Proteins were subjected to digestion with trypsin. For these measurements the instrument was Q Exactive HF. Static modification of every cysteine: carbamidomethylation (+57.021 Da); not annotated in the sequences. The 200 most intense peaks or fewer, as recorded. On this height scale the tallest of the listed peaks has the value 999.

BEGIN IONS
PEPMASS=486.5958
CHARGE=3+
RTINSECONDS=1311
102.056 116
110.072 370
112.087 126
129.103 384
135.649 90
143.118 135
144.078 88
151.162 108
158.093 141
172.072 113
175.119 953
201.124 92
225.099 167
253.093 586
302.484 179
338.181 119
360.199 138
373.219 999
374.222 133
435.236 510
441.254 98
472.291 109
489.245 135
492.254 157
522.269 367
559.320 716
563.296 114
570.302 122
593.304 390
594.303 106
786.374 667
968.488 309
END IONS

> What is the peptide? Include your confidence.
1. GRVQETDLSVPTR: 99%

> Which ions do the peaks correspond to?
| m/z | ion |
|---|---|
| 102.056 | imm. E |
| 112.087 | imm. R-NH3 |
| 158.093 | y1-NH3+ |
| 175.119 | y1+ |
| 201.124 | internal-LS |
| 373.219 | y3+ |
| 374.222 | y3+ M+1 |
| 441.254 | b4+ |
| 472.291 | y4+ |
| 559.320 | y5+ |
| 570.302 | b5+ |
| 786.374 | b7+ |
| 968.488 | b9-H2O+ |